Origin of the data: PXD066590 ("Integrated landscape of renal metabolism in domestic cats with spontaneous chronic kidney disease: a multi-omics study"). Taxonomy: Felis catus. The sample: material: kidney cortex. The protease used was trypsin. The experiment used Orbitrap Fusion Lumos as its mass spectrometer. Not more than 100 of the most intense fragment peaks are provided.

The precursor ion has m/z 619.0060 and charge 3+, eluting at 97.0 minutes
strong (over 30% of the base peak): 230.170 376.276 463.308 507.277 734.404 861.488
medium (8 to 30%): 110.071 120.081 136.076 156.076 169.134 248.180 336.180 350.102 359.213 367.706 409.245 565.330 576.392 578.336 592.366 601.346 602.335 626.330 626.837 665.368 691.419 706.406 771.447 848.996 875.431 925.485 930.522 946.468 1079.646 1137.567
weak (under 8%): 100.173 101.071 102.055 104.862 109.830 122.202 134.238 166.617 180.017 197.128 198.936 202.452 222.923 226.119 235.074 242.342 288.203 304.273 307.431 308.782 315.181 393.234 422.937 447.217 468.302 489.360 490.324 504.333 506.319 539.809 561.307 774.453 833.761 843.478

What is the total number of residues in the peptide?
It has 12 residues.

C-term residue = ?
The residue is lysine (K).

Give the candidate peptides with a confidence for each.
1. [+229.1629]-YNINPVSM[+15.9949]DISK[+229.1629], probability 99%

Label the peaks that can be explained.
b4 734.404
y2 463.308
y1 376.276
tag ion 230.170
y6-CH4SO 861.488
b2 507.277
y3 576.392
y4 691.419
immonium Y 136.076
y6 925.485
b6 930.522
a3 592.366
int PV-CO 169.134
int SM[+15.9949]D 350.102
a4 706.406
int PV 197.128
b1 393.234
y5-CH4SO 774.453
int SM[+15.9949] 235.074
y8^2 561.307

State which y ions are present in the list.
y1, y2, y3, y4, y6 and y8.

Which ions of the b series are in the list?
b1, b2, b4 and b6.

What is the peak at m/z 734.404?
The peak at m/z 734.404 is b4: the first 4 residues (YNIN), charge 1+.

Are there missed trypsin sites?
None were missed.